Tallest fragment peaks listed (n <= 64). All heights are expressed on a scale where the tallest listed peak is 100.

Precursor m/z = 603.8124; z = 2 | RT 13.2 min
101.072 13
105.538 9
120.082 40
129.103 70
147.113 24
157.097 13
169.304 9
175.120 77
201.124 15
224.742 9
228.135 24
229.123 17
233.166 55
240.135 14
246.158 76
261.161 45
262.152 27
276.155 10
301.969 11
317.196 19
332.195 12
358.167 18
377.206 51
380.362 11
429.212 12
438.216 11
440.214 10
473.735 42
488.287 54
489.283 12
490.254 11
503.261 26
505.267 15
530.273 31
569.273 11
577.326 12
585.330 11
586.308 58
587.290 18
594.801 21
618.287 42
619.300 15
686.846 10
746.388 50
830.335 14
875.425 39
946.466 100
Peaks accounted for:
m/z 175.120: y1 +R
m/z 246.158: y2 +A
m/z 317.196: y3 +A
m/z 503.261: y5 +AD
m/z 618.287: y6 +D
m/z 746.388: y7 +K
m/z 875.425: y8 +E
m/z 438.216: y8++
m/z 946.466: y9 +A
m/z 473.735: y9++
m/z 530.273: y10++ +L
m/z 261.161: b2 +FL
m/z 332.195: b3 +A
m/z 429.212: y8-H2O++
m/z 233.166: a2
m/z 594.801: prec-H2O++
m/z 120.082: Imm-F
First choice: FLAEKDADAAR
Conf.: 99%
Mods: none
Monoisotopic mass: 1205.6041 Da
Precursor error: +5.1 ppm
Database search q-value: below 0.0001
Order not shown by the fragments: A7-D8

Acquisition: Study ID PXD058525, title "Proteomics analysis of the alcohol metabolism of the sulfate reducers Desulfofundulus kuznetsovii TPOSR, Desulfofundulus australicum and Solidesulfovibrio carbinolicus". Recorded for this sample: material: cells; genotype: wild type; treatment: electron donor: methanol; dose: 20 mM; medium: sulfate basal medium with cobalt and vitamin B12; time: mid-exponential phase. The digesting enzyme was trypsin. Recorded with HCD fragmentation (instrument: Orbitrap Exploris 480).